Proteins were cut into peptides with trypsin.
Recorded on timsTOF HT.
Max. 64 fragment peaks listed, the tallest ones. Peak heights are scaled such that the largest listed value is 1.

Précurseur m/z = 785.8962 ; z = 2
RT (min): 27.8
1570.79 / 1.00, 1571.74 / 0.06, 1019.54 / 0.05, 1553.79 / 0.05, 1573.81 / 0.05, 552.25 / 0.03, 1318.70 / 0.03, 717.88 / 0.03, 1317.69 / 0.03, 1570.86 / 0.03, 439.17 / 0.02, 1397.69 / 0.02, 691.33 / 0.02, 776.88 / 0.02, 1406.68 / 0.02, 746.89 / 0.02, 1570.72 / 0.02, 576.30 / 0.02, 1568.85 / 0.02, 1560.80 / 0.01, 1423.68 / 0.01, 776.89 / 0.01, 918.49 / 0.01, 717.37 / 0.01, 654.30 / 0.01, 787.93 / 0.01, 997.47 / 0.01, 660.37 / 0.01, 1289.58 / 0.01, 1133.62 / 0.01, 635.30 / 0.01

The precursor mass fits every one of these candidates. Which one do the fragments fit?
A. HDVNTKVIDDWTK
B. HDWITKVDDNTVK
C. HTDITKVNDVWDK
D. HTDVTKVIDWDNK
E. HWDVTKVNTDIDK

B; HDWITKVDDNTVK. b and y ions that find a matching peak: 2 for A, 8 for B, 1 for C, 1 for D and 2 for E.

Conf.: 0.99
Ion assignments: 439.17 -> b3, 552.25 -> b4, 576.30 -> y5, 635.30 -> b5-H2O, 654.30 -> b11-H2O(2+), 691.33 -> y6, 717.37 -> y12(2+), 776.89 -> p-H2O(2+), 918.49 -> y8, 1019.54 -> y9, 1318.70 -> y11, 1406.68 -> b12-H2O, 1570.79 -> p